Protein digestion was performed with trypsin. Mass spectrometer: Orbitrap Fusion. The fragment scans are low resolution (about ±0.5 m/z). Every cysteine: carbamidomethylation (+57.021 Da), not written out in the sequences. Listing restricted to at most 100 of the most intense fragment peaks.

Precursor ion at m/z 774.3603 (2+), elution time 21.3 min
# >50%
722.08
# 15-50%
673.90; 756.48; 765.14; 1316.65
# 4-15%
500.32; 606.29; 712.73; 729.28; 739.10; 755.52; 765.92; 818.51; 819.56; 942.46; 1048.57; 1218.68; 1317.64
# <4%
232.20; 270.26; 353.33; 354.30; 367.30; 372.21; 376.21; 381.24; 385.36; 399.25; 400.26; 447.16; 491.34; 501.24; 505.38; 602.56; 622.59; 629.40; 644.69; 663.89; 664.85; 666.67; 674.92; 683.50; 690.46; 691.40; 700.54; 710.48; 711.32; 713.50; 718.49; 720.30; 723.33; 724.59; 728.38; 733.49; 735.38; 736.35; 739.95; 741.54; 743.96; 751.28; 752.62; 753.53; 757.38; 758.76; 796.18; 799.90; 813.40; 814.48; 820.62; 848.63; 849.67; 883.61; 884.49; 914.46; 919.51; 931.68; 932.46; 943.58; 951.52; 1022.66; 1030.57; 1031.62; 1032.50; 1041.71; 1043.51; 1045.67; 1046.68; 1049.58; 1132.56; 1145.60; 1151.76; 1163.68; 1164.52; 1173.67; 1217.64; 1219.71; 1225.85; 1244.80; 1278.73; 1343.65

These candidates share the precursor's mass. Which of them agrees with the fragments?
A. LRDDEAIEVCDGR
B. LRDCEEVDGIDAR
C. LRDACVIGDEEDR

(A)
Ion matches (b and y): 17 for A, 5 for B and 8 for C.

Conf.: 0.99
Peak assignments:
m/z 765.14: prec-18^2
m/z 1316.65: b11
m/z 1048.57: y9
m/z 500.32: b4
m/z 1317.64: b11+i
m/z 942.46: b8
m/z 606.29: y5
m/z 919.51: y8
m/z 629.40: b5
m/z 232.20: y2
m/z 1049.58: y9+i
m/z 385.36: b3
m/z 735.38: y6
m/z 1163.68: y10
m/z 943.58: b8+i
m/z 1030.57: y9-18
m/z 501.24: b4+i
m/z 1164.52: y10+i
m/z 1031.62: y9-18+i